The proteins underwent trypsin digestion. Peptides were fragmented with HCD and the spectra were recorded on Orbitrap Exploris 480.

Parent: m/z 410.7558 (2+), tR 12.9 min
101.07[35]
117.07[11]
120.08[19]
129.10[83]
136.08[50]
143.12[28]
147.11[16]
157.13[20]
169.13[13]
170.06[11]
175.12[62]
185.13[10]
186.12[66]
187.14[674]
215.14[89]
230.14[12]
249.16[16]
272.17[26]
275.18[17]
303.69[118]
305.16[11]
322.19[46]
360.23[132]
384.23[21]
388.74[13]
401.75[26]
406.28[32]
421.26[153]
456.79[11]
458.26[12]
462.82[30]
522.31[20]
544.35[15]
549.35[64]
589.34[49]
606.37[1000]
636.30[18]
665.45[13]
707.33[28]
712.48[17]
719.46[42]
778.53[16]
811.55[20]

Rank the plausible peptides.
TLGKVFR
Posterior probability: 99%

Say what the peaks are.
606.37 y5; 187.14 a2; 421.26 y3; 360.23 y6(2+); 303.69 y5(2+); 215.14 b2; 186.12 internal GK; 549.35 y4; 175.12 y1; 589.34 y5-NH3; 322.19 y2; 719.46 y6; 401.75 precursor-H2O(2+); 120.08 imm. F; 275.18 y4(2+); 305.16 y2-NH3

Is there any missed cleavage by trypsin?
The peptide has 1, after K4.

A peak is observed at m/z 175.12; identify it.
Assignment for m/z 175.12: y1, i.e. the last residue (R), charge 1+.

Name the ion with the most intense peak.
mz=606.37; ion=y5; description=the last 5 residues (GKVFR), charge 1+

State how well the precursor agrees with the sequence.
Since the calculated m/z is 410.7556, the error works out to +0.5 ppm.